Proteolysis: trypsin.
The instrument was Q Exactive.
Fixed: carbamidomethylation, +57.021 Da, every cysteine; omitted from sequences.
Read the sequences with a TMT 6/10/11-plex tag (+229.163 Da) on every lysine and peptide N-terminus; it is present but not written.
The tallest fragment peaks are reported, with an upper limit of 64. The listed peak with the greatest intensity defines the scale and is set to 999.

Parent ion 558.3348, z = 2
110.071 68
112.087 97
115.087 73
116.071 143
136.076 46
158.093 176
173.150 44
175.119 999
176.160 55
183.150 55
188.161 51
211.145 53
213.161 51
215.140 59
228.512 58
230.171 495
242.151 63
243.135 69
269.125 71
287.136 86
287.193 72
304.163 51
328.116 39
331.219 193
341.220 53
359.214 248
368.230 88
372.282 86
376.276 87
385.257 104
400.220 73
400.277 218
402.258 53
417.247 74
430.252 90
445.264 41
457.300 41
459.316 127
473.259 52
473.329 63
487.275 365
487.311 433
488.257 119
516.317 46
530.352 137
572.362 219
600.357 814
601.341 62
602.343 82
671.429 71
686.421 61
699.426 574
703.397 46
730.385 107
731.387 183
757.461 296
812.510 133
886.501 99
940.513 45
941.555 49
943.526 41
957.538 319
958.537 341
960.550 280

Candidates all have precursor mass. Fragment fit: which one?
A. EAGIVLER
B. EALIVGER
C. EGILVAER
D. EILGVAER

Which one? A, EAGIVLER. Per candidate, the matched b and y ions number 13 for A, 8 for B, 6 for C and 6 for D.

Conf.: 99%
Labelled peaks: {"y1": 175.119, "b4": 600.357, "b5": 699.426, "tag ion": 230.171, "b3": 487.275, "y7": 757.461, "b1": 359.214, "a4": 572.362, "a1": 331.219, "y1-NH3": 158.093, "b6": 812.510, "immonium R-NH3": 112.087, "b2": 430.252, "y2-NH3": 287.136, "y3": 417.247, "y3-NH3": 400.220, "a5": 671.429, "int. LE": 243.135, "int. AGI": 242.151, "y6": 686.421, "int. LE-CO": 215.140, "int. AGIV": 341.220, "a2": 402.258, "int. IV": 213.161, "y2": 304.163, "b7": 941.555, "y4": 516.317}